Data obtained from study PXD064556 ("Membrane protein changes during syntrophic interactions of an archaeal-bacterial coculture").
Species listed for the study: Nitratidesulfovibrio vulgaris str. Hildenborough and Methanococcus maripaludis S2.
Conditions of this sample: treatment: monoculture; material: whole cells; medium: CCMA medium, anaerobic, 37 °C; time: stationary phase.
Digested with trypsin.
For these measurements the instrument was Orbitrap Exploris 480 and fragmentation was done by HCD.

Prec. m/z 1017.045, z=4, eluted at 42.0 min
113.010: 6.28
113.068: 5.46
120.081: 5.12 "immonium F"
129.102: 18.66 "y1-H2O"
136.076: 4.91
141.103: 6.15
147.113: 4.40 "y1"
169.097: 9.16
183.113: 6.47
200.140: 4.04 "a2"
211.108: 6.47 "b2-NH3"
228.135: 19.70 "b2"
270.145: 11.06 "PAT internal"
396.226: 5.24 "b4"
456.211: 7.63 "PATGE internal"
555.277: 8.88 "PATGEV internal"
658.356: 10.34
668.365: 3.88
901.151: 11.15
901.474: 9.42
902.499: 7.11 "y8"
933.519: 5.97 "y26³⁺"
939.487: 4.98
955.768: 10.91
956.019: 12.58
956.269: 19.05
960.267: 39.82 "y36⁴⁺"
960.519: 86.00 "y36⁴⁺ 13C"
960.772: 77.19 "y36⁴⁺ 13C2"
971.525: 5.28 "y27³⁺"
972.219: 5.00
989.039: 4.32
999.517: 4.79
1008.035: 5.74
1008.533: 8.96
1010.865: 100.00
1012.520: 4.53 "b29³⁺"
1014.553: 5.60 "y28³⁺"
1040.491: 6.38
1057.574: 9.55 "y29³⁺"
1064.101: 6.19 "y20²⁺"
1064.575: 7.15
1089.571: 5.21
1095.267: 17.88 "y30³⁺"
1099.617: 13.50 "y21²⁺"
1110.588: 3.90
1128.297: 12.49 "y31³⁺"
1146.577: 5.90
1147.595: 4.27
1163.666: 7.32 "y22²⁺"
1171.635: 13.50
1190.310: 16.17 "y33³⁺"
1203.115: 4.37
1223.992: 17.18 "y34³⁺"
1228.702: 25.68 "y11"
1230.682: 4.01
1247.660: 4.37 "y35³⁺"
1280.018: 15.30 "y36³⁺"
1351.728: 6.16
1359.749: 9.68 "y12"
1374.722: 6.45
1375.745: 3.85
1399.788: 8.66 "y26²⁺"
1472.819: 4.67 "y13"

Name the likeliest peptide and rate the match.
LNPATGEVLEENPDFLKAGDAAIVKLMPTKPLVMESVK (90%)